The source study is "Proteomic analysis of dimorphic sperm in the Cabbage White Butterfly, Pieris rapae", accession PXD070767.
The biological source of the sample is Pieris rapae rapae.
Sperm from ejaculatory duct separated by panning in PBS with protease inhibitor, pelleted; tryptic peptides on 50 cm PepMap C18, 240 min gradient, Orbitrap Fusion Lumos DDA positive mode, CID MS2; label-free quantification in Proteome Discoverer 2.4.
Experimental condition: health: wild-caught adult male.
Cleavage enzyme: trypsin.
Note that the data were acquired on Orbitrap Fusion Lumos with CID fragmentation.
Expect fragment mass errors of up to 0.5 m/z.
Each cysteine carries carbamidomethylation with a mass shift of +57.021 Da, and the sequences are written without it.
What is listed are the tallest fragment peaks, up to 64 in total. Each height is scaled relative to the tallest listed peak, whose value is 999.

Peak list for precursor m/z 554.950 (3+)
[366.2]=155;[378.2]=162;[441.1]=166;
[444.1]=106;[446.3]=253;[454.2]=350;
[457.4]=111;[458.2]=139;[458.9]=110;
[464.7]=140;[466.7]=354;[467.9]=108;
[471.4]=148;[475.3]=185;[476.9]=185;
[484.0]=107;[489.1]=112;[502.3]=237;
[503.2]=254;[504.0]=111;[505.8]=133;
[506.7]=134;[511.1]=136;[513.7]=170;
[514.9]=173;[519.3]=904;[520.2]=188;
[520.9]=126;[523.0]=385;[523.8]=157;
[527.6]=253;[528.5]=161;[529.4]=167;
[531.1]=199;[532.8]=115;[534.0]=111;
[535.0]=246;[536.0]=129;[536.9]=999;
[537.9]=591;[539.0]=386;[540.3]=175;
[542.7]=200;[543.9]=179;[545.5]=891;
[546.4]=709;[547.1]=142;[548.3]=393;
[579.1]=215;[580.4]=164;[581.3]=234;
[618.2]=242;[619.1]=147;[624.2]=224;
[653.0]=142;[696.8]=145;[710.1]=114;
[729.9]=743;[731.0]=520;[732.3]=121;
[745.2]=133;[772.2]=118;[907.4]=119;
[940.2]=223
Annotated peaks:
503.2  y4
618.2  y5 +D
446.3  y7++ +CL
531.1  y9++ +GL
772.2  b7
466.7  b8++ +C
624.2  b11++ +LDS
504.0  y4 iso1
Leading candidate: FRNPSGLCLDSLQR [secure, 99%]
Modified residues: only the fixed ones
Molecular formula: C70H115N23O22S
Theoretical neutral mass: 1661.8308 Da
Matched intensity: 11%
Precursor neutral mass: 1661.828 Da
Stretches of unproven order: F1-S5, G6-L7, L12-R14